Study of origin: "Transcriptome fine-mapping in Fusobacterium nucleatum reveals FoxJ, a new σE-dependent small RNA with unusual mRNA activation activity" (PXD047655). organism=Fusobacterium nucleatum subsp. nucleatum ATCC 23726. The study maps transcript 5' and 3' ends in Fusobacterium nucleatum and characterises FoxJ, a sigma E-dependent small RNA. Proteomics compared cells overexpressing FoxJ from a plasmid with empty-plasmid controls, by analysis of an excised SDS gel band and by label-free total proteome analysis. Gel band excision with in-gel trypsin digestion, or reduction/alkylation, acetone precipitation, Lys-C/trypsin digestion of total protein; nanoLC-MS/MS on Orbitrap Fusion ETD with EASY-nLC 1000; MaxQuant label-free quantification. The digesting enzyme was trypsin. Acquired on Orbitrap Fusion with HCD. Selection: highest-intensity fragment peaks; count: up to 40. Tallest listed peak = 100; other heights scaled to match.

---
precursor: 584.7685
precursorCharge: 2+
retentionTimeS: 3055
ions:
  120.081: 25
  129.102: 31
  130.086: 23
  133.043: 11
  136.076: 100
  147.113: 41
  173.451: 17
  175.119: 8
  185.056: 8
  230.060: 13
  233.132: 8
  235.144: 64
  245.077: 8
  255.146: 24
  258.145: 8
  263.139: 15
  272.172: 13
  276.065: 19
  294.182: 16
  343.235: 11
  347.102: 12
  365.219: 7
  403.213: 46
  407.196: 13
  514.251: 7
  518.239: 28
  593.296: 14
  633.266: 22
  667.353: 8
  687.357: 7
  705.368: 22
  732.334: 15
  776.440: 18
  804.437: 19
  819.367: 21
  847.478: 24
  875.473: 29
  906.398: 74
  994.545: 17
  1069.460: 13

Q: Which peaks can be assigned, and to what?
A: y1+ = 175.119 | y2+ = 272.172 | y3+ = 403.213 | y4+ = 518.239 | y5+ = 633.266 | y6+ = 732.334 | y7+ = 819.367 | y8+ = 906.398 | y9+ = 1069.460 | b2+ = 263.139 | y2-NH3+ = 255.146 | a2+ = 235.144 | imm. Y = 136.076

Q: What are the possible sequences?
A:
#1 VYSSVDDMPR (confident)

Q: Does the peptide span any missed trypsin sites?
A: None were missed.

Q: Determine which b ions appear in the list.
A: b2.

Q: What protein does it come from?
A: Small ribosomal subunit protein uS8 (rpsH, Q8RIH0), residues 87 to 96.

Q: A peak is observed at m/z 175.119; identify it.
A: Assignment for m/z 175.119: y1+, i.e. the last residue (R), charge 1+.